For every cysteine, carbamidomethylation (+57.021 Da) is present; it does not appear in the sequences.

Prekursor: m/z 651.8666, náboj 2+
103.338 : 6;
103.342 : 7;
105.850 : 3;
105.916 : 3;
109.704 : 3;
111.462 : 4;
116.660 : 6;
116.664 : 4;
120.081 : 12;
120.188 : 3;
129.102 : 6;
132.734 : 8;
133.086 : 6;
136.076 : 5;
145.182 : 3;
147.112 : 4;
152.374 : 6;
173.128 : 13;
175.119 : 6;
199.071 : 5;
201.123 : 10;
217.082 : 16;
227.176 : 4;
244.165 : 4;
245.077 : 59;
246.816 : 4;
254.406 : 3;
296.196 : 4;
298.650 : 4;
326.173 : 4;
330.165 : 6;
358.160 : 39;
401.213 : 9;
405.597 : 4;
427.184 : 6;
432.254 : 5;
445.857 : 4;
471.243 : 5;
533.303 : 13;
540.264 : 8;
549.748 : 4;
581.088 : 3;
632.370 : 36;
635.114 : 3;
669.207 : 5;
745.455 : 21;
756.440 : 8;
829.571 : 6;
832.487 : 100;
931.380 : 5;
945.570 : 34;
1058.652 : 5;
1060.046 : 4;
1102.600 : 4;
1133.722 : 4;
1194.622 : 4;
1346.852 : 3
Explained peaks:
ion	m/z
y8	832.487
b2	245.077
b3	358.160
y6	632.370
y9	945.570
y7	745.455
a2	217.082
internal-IS-CO	173.128
y5	533.303
internal-IS	201.123
b5-H2O	540.264
y1	175.119
a3	330.165
y10	1058.652
b4	471.243
y4	432.254
internal-LI	227.176
Peptide: N[+0.9840]ELISIVTSLGR
Match confidence: 98%
Modified residues: deamidation on N1; Elemental formula: C56H99N15O20; Calculated monoisotopic mass: 1301.7191 Da; Error: -0.3 ppm; Bonds covered: 8 of 11; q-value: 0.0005; Stretches of unproven order: N1-E2, S9-G11

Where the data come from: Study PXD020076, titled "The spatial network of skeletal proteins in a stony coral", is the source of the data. The sample material stems from Stylophora pistillata. Conditions of this sample: material: skeleton (cleaned skeletal powder); treatment: BS3 cross-linking; extract: EDTA-soluble skeletal organic matrix. Peptides were produced with trypsin as the protease. Instrument for these spectra: Q Exactive HF.